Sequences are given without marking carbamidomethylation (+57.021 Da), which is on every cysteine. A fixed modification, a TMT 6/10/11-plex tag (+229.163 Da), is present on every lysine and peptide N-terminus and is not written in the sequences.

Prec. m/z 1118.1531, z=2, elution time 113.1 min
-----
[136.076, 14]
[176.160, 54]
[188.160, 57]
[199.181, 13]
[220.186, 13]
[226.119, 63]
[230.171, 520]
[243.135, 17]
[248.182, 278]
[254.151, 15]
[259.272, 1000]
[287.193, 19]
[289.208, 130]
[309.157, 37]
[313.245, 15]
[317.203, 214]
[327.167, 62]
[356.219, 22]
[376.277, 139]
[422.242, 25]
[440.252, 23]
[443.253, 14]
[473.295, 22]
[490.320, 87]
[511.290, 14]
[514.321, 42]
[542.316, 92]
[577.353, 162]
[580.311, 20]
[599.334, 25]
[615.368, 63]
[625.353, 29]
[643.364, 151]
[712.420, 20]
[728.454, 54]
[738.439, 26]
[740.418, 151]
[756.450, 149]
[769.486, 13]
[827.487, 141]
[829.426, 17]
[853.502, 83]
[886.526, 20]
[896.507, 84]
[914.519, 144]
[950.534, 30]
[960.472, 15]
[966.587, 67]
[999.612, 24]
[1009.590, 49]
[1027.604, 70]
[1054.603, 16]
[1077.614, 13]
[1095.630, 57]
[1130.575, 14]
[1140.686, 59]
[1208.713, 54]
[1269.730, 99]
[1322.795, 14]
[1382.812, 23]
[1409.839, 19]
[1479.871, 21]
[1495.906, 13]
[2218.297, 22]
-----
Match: SPQTLASLLELLYSNK (confidence 0.99)
Monoisotopic mass: 2234.2928 Da
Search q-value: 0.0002
Protein's organism: Bacillus subtilis
Peak identities:
136.076  Imm-Y
226.119  int(PQ)
230.171  intact tag
243.135  int(LE)
289.208  a_1
309.157  int(PQT-H2O)
317.203  b_1
327.167  int(PQT)
356.219  int(LLE)
376.277  y_1
440.252  int(PQTL)
443.253  int(SLLE)
473.295  y_2-NH3
490.320  y_2
511.290  int(PQTLA)
514.321  a_3
542.316  b_3
577.353  y_3
615.368  a_4
625.353  b_4-H2O
643.364  b_4
728.454  a_5
738.439  b_5-H2O
740.418  y_4
756.450  b_5
827.487  b_6
853.502  y_5
886.526  a_7
896.507  b_7-H2O
914.519  b_7
966.587  y_6
999.612  a_8
1009.590  b_8-H2O
1027.604  b_8
1077.614  y_7-H2O
1095.630  y_7
1140.686  b_9
1208.713  y_8
1269.730  b_10
1382.812  b_11
1479.871  y_11
1495.906  b_12

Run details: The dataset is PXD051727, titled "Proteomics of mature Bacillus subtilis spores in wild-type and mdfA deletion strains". Taxon: Bacillus subtilis PY79. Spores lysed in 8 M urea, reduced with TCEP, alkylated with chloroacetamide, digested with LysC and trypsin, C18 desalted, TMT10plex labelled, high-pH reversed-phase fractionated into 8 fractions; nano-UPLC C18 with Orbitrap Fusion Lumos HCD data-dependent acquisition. Conditions of this sample: strain: PY79; material: mature spores; extract: high pH reversed-phase peptide fraction; fraction: 8. Digestion was done with trypsin.